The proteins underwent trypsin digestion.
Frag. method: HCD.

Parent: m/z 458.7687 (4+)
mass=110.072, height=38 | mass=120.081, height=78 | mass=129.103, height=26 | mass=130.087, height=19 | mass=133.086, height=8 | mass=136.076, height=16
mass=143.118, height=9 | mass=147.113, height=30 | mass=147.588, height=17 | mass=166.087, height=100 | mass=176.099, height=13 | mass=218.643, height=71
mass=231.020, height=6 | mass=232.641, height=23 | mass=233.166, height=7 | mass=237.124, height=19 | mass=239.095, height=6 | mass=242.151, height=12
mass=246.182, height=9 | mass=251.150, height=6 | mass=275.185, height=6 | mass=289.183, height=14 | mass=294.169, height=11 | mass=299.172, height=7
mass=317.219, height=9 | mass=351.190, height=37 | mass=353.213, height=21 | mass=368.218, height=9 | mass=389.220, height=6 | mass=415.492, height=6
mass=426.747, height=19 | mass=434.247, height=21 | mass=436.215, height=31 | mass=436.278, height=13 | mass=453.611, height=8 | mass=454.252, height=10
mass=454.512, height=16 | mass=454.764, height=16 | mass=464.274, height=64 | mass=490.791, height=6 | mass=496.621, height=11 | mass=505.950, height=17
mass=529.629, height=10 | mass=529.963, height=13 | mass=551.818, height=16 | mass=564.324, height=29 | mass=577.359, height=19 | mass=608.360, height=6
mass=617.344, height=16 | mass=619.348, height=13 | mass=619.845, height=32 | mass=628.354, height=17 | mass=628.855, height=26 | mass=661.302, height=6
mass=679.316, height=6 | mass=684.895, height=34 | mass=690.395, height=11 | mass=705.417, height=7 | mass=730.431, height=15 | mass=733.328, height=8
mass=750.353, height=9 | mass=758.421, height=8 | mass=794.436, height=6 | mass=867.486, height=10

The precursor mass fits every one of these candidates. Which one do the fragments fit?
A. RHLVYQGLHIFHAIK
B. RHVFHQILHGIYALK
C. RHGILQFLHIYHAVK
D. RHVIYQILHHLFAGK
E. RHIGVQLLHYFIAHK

Result: C, RHGILQFLHIYHAVK.

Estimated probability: 0.99
Assignments: 147.11 = y1; 246.18 = y2; 317.22 = y3; 617.34 = y5; 730.43 = y6; 867.49 = y7; 434.25 = y7++; 490.79 = y8++; 564.32 = y9++; 628.35 = y10++; 684.90 = y11++; 294.17 = b2; 147.59 = b2++; 351.19 = b3; 176.10 = b3++; 464.27 = b4; 232.64 = b4++; 577.36 = b5; 289.18 = b5++; 705.42 = b6; 353.21 = b6++; 426.75 = b7++; 551.82 = b9++; 368.22 = b9+++; 608.36 = b10++; 758.42 = b12++; 505.95 = b12+++; 529.63 = b13+++; 129.10 = y1-H2O; 130.09 = y1-NH3; 619.85 = y10-NH3++; 436.28 = a4; 454.51 = p-NH3++++; 242.15 = int LQ; 251.15 = int LH; 389.22 = int LQF; 110.07 = imm. H; 120.08 = imm. F; 136.08 = imm. Y; 454.76 = p-NH3++++ M+1; 529.96 = b13+++ M+1; 628.86 = y10++ M+1